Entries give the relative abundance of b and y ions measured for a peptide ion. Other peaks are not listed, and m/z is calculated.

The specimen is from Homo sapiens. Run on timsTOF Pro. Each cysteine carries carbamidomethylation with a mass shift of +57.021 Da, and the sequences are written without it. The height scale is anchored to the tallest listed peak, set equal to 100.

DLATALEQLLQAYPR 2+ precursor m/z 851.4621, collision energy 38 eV
472.240=100.0 "b_5"
506.272=93.3 "y_4"
585.324=74.6 "b_6"
300.155=58.5 "b_3"
435.235=54.4 "y_3"
634.331=52.7 "y_5"
229.118=50.4 "b_2"
1068.594=49.6 "b_10"
1230.684=49.6 "y_10"
401.203=49.1 "b_4"
272.172=48.7 "y_2"
860.499=38.4 "y_7"
955.509=36.2 "b_9"
1430.753=35.3 "b_13"
842.425=30.8 "b_8"
1117.600=30.8 "y_9"
988.557=29.9 "y_8"
747.415=29.0 "y_6"
1267.689=25.9 "b_12"
714.367=25.4 "b_7"
1196.652=21.0 "b_11"
1301.721=9.8 "y_11"

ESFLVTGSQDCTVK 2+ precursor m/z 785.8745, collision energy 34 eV
995.446=100.0 "y_9"
576.303=63.1 "b_5"
1207.599=53.8 "y_11"
750.345=49.1 "y_6"
364.150=42.1 "b_3"
477.234=36.0 "b_4"
1094.515=34.6 "y_10"
507.260=34.1 "y_4"
894.399=31.8 "y_8"
622.286=29.9 "y_5"
677.350=27.6 "b_6"
837.377=23.4 "y_7"
734.372=4.7 "b_7"

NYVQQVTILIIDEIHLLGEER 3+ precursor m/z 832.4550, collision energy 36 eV
662.349=100.0 "y_11++"
932.033=83.6 "y_16++"
831.975=82.1 "y_14++"
633.299=70.9 "b_5"
853.453=68.7 "y_7"
505.241=64.2 "b_4"
1109.626=58.9 "y_19++"
1060.092=39.6 "y_18++"
775.433=38.8 "y_13++"
377.182=34.3 "b_3"
1210.606=8.2 "y_10"

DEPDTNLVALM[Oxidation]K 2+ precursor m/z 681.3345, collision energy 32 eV
457.157=100.0 "b_4"
558.204=100.0 "b_5"
905.512=92.7 "y_8"
245.077=90.0 "b_2"
478.269=87.3 "y_4"
804.465=80.9 "y_7"
785.331=72.7 "b_7"
577.338=69.1 "y_5"
690.422=66.4 "y_6"
955.437=61.8 "b_9"
672.247=52.7 "b_6"
884.400=27.3 "b_8"
1117.592=8.2 "y_10"